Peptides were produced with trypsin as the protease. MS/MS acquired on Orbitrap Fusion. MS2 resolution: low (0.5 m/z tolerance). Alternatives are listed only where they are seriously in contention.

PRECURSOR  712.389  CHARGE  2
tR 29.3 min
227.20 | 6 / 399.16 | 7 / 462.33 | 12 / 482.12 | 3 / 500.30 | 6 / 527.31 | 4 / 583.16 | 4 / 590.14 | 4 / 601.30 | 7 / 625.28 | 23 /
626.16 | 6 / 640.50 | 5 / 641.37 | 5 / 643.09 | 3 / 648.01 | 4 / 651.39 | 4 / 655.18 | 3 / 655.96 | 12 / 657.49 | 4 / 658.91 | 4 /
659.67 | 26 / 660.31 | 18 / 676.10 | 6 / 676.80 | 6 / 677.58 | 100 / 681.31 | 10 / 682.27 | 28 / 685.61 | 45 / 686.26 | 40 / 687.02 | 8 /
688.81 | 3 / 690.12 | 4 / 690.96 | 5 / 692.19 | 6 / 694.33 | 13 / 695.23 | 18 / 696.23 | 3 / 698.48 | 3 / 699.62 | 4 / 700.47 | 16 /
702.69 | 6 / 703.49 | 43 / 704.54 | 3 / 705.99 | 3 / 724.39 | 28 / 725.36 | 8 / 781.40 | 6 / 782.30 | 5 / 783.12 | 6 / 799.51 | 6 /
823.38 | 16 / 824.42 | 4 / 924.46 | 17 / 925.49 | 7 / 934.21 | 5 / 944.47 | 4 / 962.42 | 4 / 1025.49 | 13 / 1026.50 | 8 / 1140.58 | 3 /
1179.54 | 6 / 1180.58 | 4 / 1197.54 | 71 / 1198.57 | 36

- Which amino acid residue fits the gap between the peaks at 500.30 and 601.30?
  Taking the difference yields 101.00, in agreement with threonine (T), residue mass 101.05.

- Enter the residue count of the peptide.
  The peptide is 13 residues long.

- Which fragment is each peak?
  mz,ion
462.33,y4
625.28,y5
724.39,y6
823.38,y7
924.46,y8
1025.49,y9
1140.58,y10
1197.54,y11
655.96,y12++
227.20,b2
399.16,b4
500.30,b5
601.30,b6
700.47,b7
799.51,b8
962.42,b9
1179.54,y11-H2O
682.27,b7-H2O
781.40,b8-H2O
944.47,b9-H2O
703.49,parent-H2O++
626.16,y5 isotope
725.36,y6 isotope
824.42,y7 isotope
925.49,y8 isotope
1026.50,y9 isotope
1198.57,y11 isotope

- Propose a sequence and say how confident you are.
  LLGDTTVVYTVDK
Conf.: 0.99
Lower-ranked matches: none